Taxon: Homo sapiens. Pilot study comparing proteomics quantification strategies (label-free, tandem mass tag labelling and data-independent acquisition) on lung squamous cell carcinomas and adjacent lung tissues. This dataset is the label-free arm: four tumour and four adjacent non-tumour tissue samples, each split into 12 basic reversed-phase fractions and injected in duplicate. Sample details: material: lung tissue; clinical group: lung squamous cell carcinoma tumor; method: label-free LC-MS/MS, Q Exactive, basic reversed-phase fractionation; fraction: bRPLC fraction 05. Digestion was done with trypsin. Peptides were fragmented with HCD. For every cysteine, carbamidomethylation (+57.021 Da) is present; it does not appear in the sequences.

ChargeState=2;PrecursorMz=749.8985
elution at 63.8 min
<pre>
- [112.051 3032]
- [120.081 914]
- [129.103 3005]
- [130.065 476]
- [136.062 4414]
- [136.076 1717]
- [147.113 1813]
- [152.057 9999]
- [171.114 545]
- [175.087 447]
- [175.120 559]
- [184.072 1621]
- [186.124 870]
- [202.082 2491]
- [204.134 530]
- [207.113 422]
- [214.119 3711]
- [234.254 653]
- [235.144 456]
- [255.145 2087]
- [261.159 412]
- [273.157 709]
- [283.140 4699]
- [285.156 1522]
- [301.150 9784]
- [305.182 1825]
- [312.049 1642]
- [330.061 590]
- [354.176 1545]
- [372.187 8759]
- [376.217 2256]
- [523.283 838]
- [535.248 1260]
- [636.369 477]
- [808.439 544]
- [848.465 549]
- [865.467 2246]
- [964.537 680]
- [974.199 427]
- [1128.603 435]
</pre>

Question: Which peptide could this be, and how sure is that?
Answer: [Carbamyl]-GTVAYVGATLFATGK [0.99]

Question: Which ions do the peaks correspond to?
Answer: y(1) 147.113, y(2) 204.134, y(3) 305.182, y(4) 376.217, y(5) 523.283, y(6) 636.369, y(9) 865.467, y(10) 964.537, b(2) 202.082, b(3) 301.150, b(4) 372.187, b(5) 535.248, y(1)-H2O 129.103, y(2)-H2O 186.124, b(2)-H2O 184.072, b(3)-H2O 283.140, b(4)-H2O 354.176, a(3) 273.157, internal-VA 171.114, internal-LF 261.159, immonium F 120.081, immonium Y 136.076

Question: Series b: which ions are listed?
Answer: b2, b3, b4 and b5.

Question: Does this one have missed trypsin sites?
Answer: Missed cleavages: none.

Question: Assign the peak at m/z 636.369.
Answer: The ion y(6) accounts for m/z 636.369: the last 6 residues (LFATGK), charge 1+.